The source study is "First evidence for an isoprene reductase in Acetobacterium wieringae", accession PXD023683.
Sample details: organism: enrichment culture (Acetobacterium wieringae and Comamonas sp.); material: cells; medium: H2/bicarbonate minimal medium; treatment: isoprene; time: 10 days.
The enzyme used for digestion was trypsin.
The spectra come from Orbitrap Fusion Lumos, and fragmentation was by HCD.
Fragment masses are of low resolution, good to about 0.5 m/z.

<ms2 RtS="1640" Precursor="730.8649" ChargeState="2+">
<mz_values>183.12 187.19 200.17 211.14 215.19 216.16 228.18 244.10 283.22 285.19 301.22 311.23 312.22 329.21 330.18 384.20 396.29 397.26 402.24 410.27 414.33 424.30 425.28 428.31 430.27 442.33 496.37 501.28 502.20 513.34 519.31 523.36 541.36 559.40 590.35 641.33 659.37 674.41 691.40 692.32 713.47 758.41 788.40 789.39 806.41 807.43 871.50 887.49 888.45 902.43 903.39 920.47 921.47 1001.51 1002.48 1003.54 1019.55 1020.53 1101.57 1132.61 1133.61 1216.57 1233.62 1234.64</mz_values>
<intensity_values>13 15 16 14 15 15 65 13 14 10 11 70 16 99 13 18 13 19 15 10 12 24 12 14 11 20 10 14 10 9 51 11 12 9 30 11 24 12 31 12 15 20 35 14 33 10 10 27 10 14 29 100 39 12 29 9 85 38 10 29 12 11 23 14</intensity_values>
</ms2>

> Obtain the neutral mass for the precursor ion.
Evaluating 2 × (m/z − 1.00728) gives 1459.715 Da.

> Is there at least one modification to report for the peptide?
Negative.

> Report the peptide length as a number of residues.
It contains 13 residues.

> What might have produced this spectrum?
LNTLVNDTAKEEN (prob. 99%)

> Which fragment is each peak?
y(4) at 519.31, y(5) at 590.35, y(6) at 691.40, y(7) at 806.41, y(8) at 920.47, y(9) at 1019.55, y(10) at 1132.61, y(11) at 1233.62, b(2) at 228.18, b(3) at 329.21, b(4) at 442.33, b(5) at 541.36, b(8) at 871.50, y(8)-H2O at 902.43, y(8)-NH3 at 903.39, y(9)-H2O at 1001.51, y(9)-NH3 at 1002.48, b(2)-NH3 at 211.14, b(3)-H2O at 311.23, b(4)-H2O at 424.30, b(5)-H2O at 523.36, a(2) at 200.17, a(3) at 301.22, a(4) at 414.33, a(5) at 513.34, y(4)-H2O or y(9)-H2O++ at 501.28, y(12)++ or y(6)-NH3 at 674.41, y(6) M+1 at 692.32, y(7) M+1 at 807.43, y(8) M+1 at 921.47, y(9)-NH3 M+1 at 1003.54, y(9) M+1 at 1020.53, y(10) M+1 at 1133.61, y(11) M+1 at 1234.64

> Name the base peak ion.
For m/z 920.47, the assignment is y(8): the last 8 residues (NDTAKEEN), charge 1+.

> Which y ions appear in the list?
y4, y5, y6, y7, y8, y9, y10 and y11.

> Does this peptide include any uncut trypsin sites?
1, located after K10.

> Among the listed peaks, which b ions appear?
b2, b3, b4, b5 and b8.